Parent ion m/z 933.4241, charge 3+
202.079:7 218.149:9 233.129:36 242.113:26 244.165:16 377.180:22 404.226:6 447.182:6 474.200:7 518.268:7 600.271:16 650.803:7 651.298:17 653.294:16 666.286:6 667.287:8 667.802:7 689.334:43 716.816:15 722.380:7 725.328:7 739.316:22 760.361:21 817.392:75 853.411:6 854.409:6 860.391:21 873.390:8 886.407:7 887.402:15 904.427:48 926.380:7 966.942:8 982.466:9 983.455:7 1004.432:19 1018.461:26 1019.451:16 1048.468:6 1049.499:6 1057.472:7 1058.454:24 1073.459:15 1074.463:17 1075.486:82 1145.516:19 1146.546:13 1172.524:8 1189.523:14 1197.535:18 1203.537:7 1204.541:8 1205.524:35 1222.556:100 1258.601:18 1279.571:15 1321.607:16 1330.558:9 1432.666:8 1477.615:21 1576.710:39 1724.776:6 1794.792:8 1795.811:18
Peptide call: SGPYGEIYHPDNFVFGNSGAGNNWAK
Confidence in the match: 99%
Mods: none
Calculated monoisotopic mass: 2797.2521 Da
Precursor error: -0.6 ppm
Explained intensity: 62%
Bond coverage: 15 of 25
Species: Nasonia vitripennis
Marked peaks: internal NS (202.079) | y2 (218.149) | b3 (242.113) | y3 (404.226) | internal PYGE (447.182) | y4 (518.268) | y6 (689.334) | b13++ (739.316) | y7 (760.361) | y8 (817.392) | y9-H2O (886.407) | y9-NH3 (887.402) | y9 (904.427) | b9 (1004.432) | y10 (1018.461) | y11-H2O (1057.472) | y11-NH3 (1058.454) | y11 (1075.486) | b23-NH3++ (1189.523) | y22++ (1197.535) | y12-H2O (1204.541) | y12-NH3 (1205.524) | y12 (1222.556) | y13 (1321.607) | b12 (1330.558) | b13 (1477.615) | b14 (1576.710) | y17 (1794.792)

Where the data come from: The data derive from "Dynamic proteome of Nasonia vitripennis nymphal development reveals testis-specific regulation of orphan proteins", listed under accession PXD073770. Sample organism: Nasonia vitripennis. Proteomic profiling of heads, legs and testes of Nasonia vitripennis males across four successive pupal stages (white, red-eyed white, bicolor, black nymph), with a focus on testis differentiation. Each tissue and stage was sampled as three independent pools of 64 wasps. Peptides were generated by digestion with trypsin. What were the spectra measured on? Q Exactive HF.